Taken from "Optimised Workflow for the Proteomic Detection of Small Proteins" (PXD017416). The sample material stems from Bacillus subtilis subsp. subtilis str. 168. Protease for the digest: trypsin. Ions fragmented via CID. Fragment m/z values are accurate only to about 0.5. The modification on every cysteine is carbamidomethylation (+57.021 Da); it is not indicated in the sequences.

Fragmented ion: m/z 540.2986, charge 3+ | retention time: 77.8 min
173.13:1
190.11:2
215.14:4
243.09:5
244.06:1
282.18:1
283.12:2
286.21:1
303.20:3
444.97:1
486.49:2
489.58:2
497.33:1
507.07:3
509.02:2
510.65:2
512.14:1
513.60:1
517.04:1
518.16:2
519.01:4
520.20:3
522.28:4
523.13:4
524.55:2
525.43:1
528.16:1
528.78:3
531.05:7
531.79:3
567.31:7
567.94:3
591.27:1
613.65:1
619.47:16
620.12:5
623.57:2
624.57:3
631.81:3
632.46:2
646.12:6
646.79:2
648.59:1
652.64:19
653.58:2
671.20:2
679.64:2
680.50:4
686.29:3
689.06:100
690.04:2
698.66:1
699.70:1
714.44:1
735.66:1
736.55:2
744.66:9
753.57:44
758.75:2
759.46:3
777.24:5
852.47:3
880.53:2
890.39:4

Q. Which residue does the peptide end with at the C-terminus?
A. K = lysine.

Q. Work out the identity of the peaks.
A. y_9++ = 567.31, y_10++ +E = 631.81, y_11++ +N = 689.06, y_12++ +E = 753.57, b_2 +IE = 243.09, y_12-H2O++ = 744.66, a_2 = 215.14

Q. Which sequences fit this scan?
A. IENELRESQFLLK
Certainty: 0.99
Could also be: nothing close

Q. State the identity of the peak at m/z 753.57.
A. The peak at m/z 753.57 is y_12++: the last 12 residues (ENELRESQFLLK), charge 2+.

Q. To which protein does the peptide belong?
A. IMPACT family member YvyE (yvyE, P32437), residues 150 to 162.

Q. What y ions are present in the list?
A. y9, y10, y11 and y12.